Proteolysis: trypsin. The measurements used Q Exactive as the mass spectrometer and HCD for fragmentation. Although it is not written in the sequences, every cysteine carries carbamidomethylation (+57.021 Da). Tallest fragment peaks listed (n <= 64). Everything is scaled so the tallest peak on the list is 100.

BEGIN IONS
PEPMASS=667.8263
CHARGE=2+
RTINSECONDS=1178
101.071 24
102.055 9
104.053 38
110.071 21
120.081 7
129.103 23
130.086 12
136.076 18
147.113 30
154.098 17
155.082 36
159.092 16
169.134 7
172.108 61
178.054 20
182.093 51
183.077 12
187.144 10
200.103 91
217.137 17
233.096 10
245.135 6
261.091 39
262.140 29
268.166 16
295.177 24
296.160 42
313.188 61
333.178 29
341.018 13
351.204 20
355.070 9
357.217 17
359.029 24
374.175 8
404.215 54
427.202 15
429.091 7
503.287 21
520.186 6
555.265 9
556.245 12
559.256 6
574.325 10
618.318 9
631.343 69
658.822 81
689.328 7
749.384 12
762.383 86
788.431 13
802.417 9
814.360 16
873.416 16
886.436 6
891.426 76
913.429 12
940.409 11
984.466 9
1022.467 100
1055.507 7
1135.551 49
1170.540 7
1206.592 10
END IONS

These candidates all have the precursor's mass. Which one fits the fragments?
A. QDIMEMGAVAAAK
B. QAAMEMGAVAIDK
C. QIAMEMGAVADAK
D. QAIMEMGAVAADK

Candidate D: QAIMEMGAVAADK.

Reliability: 99%
Fragment assignments: 1022.47 -> y10, 200.10 -> b2, 762.38 -> y8, 658.82 -> parent-H2O^2, 891.43 -> y9, 631.34 -> y7, 172.11 -> a2, 313.19 -> b3, 404.22 -> y4, 182.09 -> b2-H2O, 1135.55 -> y11, 296.16 -> b3-NH3, 261.09 -> int ME, 104.05 -> M immonium, 147.11 -> y1, 333.18 -> y3, 262.14 -> y2, 295.18 -> b3-H2O, 101.07 -> a1, 129.10 -> y1-H2O, 503.29 -> y5, 814.36 -> b8-H2O, 873.42 -> y9-H2O, 427.20 -> b4-NH3, 130.09 -> y1-NH3, 556.25 -> b5-NH3, 183.08 -> b2-NH3, 913.43 -> b9-H2O, 574.33 -> y6, 1206.59 -> y12, 233.10 -> int ME-CO, 555.27 -> b5-H2O, 984.47 -> b10-H2O, 102.06 -> E immonium, 374.18 -> int IME, 1170.54 -> b12-H2O, 1055.51 -> b11-H2O